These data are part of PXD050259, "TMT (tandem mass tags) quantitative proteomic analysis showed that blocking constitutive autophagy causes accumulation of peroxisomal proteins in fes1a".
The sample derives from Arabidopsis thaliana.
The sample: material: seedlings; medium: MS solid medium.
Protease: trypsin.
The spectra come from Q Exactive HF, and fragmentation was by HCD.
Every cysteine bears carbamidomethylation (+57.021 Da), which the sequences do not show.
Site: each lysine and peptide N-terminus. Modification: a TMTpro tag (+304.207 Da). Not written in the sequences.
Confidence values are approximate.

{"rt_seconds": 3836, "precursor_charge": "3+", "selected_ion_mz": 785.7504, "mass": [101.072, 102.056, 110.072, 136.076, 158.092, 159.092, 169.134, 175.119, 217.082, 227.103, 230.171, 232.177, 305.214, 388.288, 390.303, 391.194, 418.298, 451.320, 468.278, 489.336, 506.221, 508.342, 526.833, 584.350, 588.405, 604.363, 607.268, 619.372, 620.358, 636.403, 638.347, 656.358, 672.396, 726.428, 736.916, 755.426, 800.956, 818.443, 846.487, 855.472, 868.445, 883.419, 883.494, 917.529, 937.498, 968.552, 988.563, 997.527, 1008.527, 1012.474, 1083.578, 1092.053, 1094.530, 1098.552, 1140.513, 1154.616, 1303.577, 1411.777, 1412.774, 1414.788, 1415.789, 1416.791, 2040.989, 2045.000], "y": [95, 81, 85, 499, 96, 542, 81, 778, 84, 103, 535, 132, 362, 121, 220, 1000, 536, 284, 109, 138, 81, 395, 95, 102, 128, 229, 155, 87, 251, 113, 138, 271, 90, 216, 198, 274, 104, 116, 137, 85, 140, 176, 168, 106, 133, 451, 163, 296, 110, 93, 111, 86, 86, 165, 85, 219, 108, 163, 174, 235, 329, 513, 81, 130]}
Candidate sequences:
1. LSDKYQEYITDSER (prob. 99%)
PTMs: only the fixed ones; Formula: C91[13C]14H165N21[15N]4O35; Theoretical neutral mass: 2354.2251 Da; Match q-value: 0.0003; Observed mass: 2354.229 Da
Annotated peaks:
ion	m/z
imm Q	101.072
imm E	102.056
imm Y	136.076
y1-NH3	158.092
y1	175.119
cleaved tag	305.214
a1	390.303
y3	391.194
b1	418.298
y4	506.221
b4++	526.833
y5	607.268
b3	620.358
b6++	672.396
b7++	736.916
b8++	818.443
y11++	868.445
y7	883.419
y9	1140.513
y10	1303.577
Probably mixed in: LADLEAAPAAVAR, charge 2, m/z 786.46; its peaks: b2 489.336, y6 584.350, b3 604.363, y8 726.428, b5 846.487, y9 855.472, b6 917.529, y10 968.552, b7 988.563, y11 1083.578, y12 1154.616